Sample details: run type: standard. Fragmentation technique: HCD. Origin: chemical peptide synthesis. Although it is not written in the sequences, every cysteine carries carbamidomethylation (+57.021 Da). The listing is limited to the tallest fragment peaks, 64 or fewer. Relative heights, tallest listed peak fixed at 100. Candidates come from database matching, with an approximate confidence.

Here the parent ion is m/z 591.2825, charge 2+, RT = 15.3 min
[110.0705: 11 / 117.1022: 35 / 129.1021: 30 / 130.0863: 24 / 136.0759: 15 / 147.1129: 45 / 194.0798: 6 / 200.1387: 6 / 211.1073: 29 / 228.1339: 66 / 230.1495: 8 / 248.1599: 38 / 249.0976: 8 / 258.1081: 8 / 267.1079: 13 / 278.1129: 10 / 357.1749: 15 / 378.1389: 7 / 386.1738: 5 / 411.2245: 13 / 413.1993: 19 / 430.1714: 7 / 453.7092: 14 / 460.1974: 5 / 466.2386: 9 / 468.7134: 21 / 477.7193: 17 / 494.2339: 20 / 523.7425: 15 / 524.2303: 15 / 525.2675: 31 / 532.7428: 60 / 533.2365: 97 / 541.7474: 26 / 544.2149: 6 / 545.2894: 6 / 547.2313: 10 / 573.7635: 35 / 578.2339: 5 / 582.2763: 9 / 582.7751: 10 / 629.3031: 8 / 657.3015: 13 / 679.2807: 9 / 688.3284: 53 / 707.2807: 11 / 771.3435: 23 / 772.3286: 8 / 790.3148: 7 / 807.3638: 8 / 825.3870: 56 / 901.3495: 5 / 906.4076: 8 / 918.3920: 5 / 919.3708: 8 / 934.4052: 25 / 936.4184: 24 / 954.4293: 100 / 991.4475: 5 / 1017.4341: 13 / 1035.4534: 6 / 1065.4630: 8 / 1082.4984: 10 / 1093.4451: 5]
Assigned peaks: 147.1129 = y1; 248.1599 = y2; 411.2245 = y3; 525.2675 = y4; 688.3284 = y5; 825.3870 = y6; 413.1993 = y6 2+; 954.4293 = y7; 477.7193 = y7 2+; 1082.4984 = y8; 541.7474 = y8 2+; 228.1339 = b2; 357.1749 = b3; 494.2339 = b4; 657.3015 = b5; 771.3435 = b6; 386.1738 = b6 2+; 934.4052 = b7; 1035.4534 = b8; 129.1021 = y1-H2O; 130.0863 = y1-NH3; 230.1495 = y2-H2O; 936.4184 = y7-H2O; 468.7134 = y7-H2O 2+; 1065.4630 = y8-NH3; 532.7428 = y8-H2O 2+; 533.2365 = y8-NH3 2+; 211.1073 = b2-NH3; 1017.4341 = b8-H2O; 200.1387 = a2; 466.2386 = a4; 629.3031 = a5; 906.4076 = a7; 582.2763 = precursor-H2O 2+; 582.7751 = precursor-NH3 2+; 249.0976 = internal EH-H2O; 258.1081 = internal QE; 267.1079 = internal EH; 278.1129 = internal YN; 430.1714 = internal EHY; 544.2149 = internal EHYN; 578.2339 = internal HYNY; 110.0705 = H immonium; 136.0759 = Y immonium
Peptide candidates:
1. VQEHYNYTK | very strong, 99%
PTMs: none
Formula: C53H76N14O17
Precursor error: -0.7 ppm
Explained intensity: 83%
Cleavages seen: 8 of 8
Neutral mass: 1180.550 Da
Order not fixed by the main ion series: none